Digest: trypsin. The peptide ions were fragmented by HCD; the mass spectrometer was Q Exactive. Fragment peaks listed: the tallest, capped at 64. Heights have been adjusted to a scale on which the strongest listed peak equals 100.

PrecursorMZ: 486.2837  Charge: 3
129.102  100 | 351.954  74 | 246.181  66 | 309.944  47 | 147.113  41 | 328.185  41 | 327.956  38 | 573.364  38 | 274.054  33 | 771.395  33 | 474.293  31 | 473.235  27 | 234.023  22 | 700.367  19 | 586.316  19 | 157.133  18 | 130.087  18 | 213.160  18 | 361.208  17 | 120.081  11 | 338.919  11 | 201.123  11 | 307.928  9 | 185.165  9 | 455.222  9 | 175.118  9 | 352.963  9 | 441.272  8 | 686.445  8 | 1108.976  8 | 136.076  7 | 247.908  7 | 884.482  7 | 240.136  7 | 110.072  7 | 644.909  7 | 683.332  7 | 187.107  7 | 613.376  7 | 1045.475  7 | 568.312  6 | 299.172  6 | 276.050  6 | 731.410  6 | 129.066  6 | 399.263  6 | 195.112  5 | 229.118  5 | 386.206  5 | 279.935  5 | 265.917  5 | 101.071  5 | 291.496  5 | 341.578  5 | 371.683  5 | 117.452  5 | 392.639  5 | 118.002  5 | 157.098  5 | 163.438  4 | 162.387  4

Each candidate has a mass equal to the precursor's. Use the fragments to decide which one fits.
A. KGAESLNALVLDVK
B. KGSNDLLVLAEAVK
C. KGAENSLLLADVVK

Answer A: KGAESLNALVLDVK. Per candidate, the matched b and y ions number 12 for A, 2 for B and 4 for C.

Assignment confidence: 0.99
Fragment ions: 147.113 -> y(1)+; 246.181 -> y(2)+; 361.208 -> y(3)+; 474.293 -> y(4)+; 573.364 -> y(5)+; 686.445 -> y(6)+; 386.206 -> b(4)+; 473.235 -> b(5)+; 586.316 -> b(6)+; 700.367 -> b(7)+; 771.395 -> b(8)+; 884.482 -> b(9)+; 129.102 -> y(1)-H2O+; 130.087 -> y(1)-NH3+; 240.136 -> b(3)-NH3+; 120.081 -> b(3)-H2O++; 455.222 -> b(5)-H2O+; 568.312 -> b(6)-H2O+; 683.332 -> b(7)-NH3+; 299.172 -> internal LNA; 328.185 -> internal VLD; 441.272 -> internal LVLD